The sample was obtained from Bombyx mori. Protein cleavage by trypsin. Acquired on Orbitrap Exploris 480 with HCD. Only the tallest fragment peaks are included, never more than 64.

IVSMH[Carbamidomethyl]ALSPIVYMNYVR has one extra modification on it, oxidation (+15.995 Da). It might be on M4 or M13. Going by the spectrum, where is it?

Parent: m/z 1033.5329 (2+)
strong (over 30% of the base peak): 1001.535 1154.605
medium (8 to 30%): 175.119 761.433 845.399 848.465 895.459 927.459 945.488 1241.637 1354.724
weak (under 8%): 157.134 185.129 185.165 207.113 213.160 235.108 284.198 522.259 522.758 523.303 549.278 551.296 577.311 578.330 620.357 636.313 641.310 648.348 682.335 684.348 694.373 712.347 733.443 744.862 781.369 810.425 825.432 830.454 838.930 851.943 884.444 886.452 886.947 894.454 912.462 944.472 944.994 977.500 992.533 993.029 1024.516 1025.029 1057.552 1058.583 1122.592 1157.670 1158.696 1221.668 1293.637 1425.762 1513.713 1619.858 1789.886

The assignment to M4 agrees with y9+ at 1154.605, y10+ at 1241.637 and y11+ at 1354.724, while the assignment to M13 does not. The peptide is IVSM[Oxidation]H[Carbamidomethyl]ALSPIVYMNYVR; the site is M4.

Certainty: probable, 90%
Interpreted peaks: y1+ (175.119); a2+ (185.165); b2+ (213.160); y4+ (551.296); b5-CH4SO+ (577.311); b5+ (641.310); b6-CH4SO+ (648.348); y5+ (682.335); a6+ (684.348); b6+ (712.347); b7-CH4SO+ (761.433); y13++ (810.425); b7+ (825.432); y6+ (845.399); b8-CH4SO+ (848.465); b8-H2O+ (894.454); y15-CH4SO++ (895.459); b8+ (912.462); y15++ (927.459); y7+ (944.472); prec-CH4SO++ (1001.535); prec-NH3++ (1025.029); y8+ (1057.552); b10+ (1122.592); y9+ (1154.605); b11-CH4SO+ (1157.670); b11+ (1221.668); y10+ (1241.637); y11+ (1354.724); y12+ (1425.762)